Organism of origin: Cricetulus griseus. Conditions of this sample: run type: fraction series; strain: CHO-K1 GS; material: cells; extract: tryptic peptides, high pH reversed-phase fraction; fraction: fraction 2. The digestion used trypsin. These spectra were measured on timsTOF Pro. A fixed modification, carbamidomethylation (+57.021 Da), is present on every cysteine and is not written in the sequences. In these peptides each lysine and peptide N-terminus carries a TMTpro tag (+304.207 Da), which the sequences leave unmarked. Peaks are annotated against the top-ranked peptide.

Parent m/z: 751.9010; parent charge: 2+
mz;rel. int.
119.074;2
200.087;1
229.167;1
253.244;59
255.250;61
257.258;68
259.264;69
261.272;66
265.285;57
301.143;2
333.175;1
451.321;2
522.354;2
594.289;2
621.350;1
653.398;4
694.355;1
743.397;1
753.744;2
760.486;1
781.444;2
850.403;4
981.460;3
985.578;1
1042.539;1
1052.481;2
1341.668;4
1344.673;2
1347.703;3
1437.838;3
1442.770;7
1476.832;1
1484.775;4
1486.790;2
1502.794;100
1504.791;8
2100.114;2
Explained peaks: y1 +K (451.321) | y2 +A (522.354) | y3 +M (653.398) | y4 +Q (781.444) | b2 +CE (594.289) | b4 +QQ (850.403) | b5 +M (981.460) | b6 +A (1052.481) | a3 (694.355) | prec-NH3 2+ (743.397) | prec (1502.794)
Leading candidate: CEQQMAK (confidence 0.90)
Modifications: only the fixed ones; Monoisotopic mass: 1501.7878 Da; Explained intensity: 22%; Bonds covered: 5 of 6; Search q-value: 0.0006